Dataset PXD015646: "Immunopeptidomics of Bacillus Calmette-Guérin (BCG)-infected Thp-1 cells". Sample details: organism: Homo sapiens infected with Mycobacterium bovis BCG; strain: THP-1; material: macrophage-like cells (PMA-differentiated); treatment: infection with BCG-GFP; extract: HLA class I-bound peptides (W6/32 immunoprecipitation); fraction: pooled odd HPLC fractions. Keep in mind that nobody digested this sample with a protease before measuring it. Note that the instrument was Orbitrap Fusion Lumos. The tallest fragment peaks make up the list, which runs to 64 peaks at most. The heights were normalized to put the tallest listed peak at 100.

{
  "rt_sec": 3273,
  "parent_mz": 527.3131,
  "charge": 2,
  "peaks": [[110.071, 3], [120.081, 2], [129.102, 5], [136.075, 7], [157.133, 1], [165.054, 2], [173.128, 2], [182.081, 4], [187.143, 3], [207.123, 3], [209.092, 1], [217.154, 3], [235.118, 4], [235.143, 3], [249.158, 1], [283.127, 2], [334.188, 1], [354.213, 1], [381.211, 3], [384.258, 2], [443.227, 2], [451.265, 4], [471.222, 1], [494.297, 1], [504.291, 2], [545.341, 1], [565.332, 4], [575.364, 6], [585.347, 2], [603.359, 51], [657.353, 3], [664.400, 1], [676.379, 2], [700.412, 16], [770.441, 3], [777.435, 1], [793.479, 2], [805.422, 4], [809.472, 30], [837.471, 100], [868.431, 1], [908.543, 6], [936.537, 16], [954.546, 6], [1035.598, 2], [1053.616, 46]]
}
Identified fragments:
837.47	b7
603.36	b5
1053.62	parent
809.47	a7
700.41	b6
936.54	b8
908.54	a8
575.36	a5
451.27	y4
235.12	internal PH
207.12	internal PH-CO
110.07	immonium H
217.15	y2
504.29	b4
120.08	immonium F
585.35	b5-H2O
354.21	y3
334.19	internal VPH
Assignment: RLFSVPHVV
Confidence: 0.99
Elemental formula: C50H80N14O11
Calculated monoisotopic mass: 1052.6131 Da
Error: -1.4 ppm
Intensity explained: 81%
Bond coverage: 5 of 8
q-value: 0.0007
Source protein: Protein HIRA (HIRA, P54198)
Protein positions: 902-910
Residues the ladder does not order: R1-S4